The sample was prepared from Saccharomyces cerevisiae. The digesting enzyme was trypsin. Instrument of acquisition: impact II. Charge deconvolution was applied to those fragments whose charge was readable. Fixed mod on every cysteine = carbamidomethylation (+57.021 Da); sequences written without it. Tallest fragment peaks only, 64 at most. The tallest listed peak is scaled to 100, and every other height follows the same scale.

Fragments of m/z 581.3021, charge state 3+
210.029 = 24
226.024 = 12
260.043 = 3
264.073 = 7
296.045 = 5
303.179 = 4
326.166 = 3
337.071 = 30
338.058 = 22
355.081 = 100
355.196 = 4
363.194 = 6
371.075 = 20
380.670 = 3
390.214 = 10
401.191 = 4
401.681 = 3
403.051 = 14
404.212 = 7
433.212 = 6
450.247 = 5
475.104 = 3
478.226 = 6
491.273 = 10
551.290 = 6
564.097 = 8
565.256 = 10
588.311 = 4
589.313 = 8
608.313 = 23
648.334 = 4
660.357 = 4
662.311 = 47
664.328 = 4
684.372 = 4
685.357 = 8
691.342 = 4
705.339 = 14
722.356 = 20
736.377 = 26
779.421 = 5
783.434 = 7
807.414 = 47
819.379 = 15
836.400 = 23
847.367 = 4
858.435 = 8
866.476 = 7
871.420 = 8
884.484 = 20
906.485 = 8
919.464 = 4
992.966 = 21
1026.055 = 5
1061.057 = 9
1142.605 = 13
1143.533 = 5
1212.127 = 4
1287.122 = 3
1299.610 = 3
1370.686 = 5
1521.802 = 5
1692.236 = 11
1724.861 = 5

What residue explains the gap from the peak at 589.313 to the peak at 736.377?
The residue mass of phenylalanine (F) is 147.068, which matches the gap of 147.064.

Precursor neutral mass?
1740.884 Da, the result of (m/z minus 1.00728) times 3.

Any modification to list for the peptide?
No, none.

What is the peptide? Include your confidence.
YARPTFAVNNGTFQR
Est. probability: 99%

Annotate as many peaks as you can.
mz,ion
303.18,y2+
404.21,b7++
450.25,y3+
551.29,y4+
589.31,b5+
608.31,y5+
705.34,y6-NH3+
722.36,y6+
736.38,b6+
779.42,a7+
807.41,b7+
819.38,y7-NH3+
836.40,y7+
906.49,b8+

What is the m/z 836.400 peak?
m/z 836.400 represents y7+, namely the last 7 residues (NNGTFQR), charge 1+.

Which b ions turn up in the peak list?
b5, b6, b7 and b8.

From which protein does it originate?
Protein MSS18 (MSS18, P08593), residues 49 to 63.